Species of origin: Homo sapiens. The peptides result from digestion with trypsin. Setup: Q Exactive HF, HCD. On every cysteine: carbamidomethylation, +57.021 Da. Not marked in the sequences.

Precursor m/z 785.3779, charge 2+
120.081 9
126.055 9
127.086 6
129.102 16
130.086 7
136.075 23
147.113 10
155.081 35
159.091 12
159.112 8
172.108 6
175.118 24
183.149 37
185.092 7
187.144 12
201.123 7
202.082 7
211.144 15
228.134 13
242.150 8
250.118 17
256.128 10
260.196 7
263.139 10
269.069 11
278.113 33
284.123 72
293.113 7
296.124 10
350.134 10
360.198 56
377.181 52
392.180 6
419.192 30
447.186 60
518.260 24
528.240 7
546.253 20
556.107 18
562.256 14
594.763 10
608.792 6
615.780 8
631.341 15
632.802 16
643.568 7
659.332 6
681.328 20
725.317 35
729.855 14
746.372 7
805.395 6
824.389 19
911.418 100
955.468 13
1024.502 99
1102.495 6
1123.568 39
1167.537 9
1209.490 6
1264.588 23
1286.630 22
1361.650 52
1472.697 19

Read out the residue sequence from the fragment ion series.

Neutral mass 1568.741 Da (precursor m/z 785.3779, 2+).

y series, read from the C-terminus, beginning at water plus a proton (19.018):
y1 175.118: +156.100 = R
y3 360.198: +185.080 = a gap that may be A + N, or G + Q (this step gives no order)
y5 562.256: +202.058 = a gap that may be A + M, or D + S (this step gives no order)
y6 725.317: +163.061 = Y
y7 824.389: +99.072 = V
y8 911.418: +87.029 = S
y9 1024.502: +113.084 = L/I
y10 1123.568: +99.066 = V
y11 1286.630: +163.062 = Y
y(n) 1472.697: +186.067 = a gap that may be W, or A + D, or E + G (this step gives no order)
From: last y ion; to: whole peptide (MH+); difference: 97.05 = P

The b ions, taken from the N-terminus, build up from a proton (1.007):
b2 155.081: +154.074 = a gap that may be G + P (this step gives no order)
b3 284.123: +129.042 = E
b4 447.186: +163.063 = Y
b5 546.253: +99.067 = V
b6 659.332: +113.079 = L/I
b7 746.372: +87.040 = S

Joining the ladders at b 155.081 and y 1472.697: 57.02 = G

These steps get as far as PGEYVLSVY{202.058}{185.080}R, leaving the gaps open. Any L could be I.

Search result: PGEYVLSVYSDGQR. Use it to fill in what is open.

202.058 Da is SD, whose residues add up to 202.059.
185.080 Da is GQ, whose residues add up to 185.080.
Its calculated mass is 1568.747 Da, and the precursor gives 1568.741.

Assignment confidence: 99%
Annotated peaks: 127.09: a2; 136.08: Imm-Y; 155.08: b2; 175.12: y1; 201.12: int LS; 256.13: a3; 263.14: int YV; 284.12: b3; 293.11: int EY; 350.13: int GEY; 360.20: y3; 392.18: int EYV; 419.19: a4; 447.19: b4; 518.26: a5; 528.24: b5-H2O; 546.25: b5; 562.26: y5; 631.34: a6; 659.33: b6; 725.32: y6; 746.37: b7; 824.39: y7; 911.42: y8; 1024.50: y9; 1123.57: y10; 1286.63: y11; 1472.70: y13